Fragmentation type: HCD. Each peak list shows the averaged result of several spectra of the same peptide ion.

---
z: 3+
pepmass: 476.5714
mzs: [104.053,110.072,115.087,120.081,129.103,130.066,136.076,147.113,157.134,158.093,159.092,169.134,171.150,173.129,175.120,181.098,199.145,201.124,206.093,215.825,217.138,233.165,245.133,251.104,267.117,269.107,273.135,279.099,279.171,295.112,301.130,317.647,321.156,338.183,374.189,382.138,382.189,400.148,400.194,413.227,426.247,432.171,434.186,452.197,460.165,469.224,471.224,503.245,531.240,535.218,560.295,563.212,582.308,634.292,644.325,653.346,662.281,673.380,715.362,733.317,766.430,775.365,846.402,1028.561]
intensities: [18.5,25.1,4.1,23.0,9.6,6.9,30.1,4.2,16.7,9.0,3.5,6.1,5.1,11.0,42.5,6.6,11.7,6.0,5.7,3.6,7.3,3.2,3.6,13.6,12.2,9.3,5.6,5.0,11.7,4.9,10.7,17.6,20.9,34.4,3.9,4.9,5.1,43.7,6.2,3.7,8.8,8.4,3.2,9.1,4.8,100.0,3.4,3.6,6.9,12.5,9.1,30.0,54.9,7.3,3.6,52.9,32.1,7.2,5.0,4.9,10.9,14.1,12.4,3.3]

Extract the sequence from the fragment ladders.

The precursor m/z of 476.5714 at charge 3+ translates to a neutral mass of 1426.692 Da.

y-ion series, C-terminus onward, starting at 19.018 (water plus a proton):
y1 175.120: +156.102 = R
y2 338.183: +163.063 = Y
y3 469.224: +131.041 = M
y4 582.308: +113.084 = L/I
y5 653.346: +71.038 = A
y6 766.430: +113.084 = L/I
y8 1028.561: +262.131 = possibly V + Y
Interval from the last y ion to the full peptide (MH+): 399.14 = an unassigned stretch

Reading from the N-terminal end, the b series starts at a proton (1.007):
b(n) 400.148: +399.141 = an unassigned stretch
b(n) 563.212: +163.064 = Y
b(n) 662.281: +99.069 = V
b(n) 775.365: +113.084 = L/I
b(n) 846.402: +71.037 = A

Sequence with mass gaps: {399.141}YVLALMYR. L stands for leucine or isoleucine, which have the same mass.

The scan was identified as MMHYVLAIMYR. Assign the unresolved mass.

MMH accounts for the 399.141 gap (calc. 399.140).
Its calculated mass is 1426.692 Da, and the precursor gives 1426.692.

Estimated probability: 99%
Fragment annotation:
469.224 → y3
582.308 → y4
653.346 → y5
400.148 → b3
175.120 → y1
338.183 → y2
662.281 → b5
136.076 → Y immonium
563.212 → b4
110.072 → H immonium
321.156 → y2-NH3
104.053 → M immonium
775.365 → b6
535.218 → a4
846.402 → b7
267.117 → internal-MY-CO
766.430 → y6
301.130 → internal-HY
269.107 → internal-MH
452.197 → y3-NH3
158.093 → y1-NH3
432.171 → internal-MHY
217.138 → internal-IM-CO
634.292 → a5
531.240 → internal-MHYV
400.194 → internal-HYV
273.135 → internal-HY-CO
382.138 → b3-H2O
295.112 → internal-MY
245.133 → internal-IM
1028.561 → y8